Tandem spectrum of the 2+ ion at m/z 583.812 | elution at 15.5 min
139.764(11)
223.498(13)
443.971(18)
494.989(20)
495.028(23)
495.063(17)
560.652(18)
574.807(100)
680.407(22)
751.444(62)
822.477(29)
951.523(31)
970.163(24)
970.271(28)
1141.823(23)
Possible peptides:
1. QSEAATYIKR (fairly confident)
Modified residues: none
Molecular formula: C50H83N15O17
Theoretical neutral mass: 1165.6091 Da
Matched intensity: 56%
Backbone bonds with an ion: 4 of 9
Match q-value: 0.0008
Protein: Ribosomal protein L15 (SS50377_12440, V6M2H6)
Position in protein: 15-24
Species: Spironucleus salmonicida
Order not fixed by the main ion series: Q1-S2, T6-R10
Peaks accounted for:
574.81: prec-H2O++
751.44: y6
951.52: y8
822.48: y7
680.41: y5

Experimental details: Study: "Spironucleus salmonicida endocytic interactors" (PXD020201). The sample was obtained from Spironucleus salmonicida. The sample: extract: native anti-HA co-immunoprecipitation eluate. The protease here was trypsin. Spectra from Orbitrap Fusion Lumos.